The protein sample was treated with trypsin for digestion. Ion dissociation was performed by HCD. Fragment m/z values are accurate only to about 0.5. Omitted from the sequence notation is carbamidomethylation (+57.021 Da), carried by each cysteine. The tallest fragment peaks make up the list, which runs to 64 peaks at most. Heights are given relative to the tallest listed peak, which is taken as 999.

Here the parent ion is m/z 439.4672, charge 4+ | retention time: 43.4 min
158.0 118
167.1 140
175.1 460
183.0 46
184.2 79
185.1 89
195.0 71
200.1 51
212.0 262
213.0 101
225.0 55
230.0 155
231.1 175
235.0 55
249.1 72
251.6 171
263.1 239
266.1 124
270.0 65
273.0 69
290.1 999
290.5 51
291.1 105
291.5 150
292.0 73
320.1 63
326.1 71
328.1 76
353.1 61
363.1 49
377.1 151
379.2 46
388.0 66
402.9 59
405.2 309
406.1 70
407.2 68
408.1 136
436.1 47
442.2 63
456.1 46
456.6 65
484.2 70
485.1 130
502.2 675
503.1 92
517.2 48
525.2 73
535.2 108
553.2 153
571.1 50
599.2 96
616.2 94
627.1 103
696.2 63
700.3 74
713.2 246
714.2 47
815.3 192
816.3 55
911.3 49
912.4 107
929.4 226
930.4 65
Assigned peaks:
y2	290.1
y4	502.2
y1	175.1
y3	405.2
y6	713.2
b8	929.4
b7	815.3
y4 2+	251.6
b5	553.2
b7 2+	408.1
y4-NH3	485.1
b2	266.1
y1-NH3	158.0
b5-H2O	535.2
b8-NH3	912.4
b11 2+	627.1
y5-NH3	599.2
y5	616.2
y4 M+1	503.1
b6	700.3
a5	525.2
b2-NH3	249.1
y4-H2O	484.2
y3 M+1	406.1
y3-NH3	388.0
b8 M+1	930.4
b3	353.1
b7 M+1	816.3
y6 M+1	714.2
Interpretation: KHSTVFDNLPNPDDR
Confidence: secure, 99%
Modified residues: none
Theoretical neutral mass: 1753.8384 Da
Precursor mass error: +0.8 ppm
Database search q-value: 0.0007
Peptide ends: one end was not made by the enzyme
Stretches of unproven order: K1-H2, T4-V5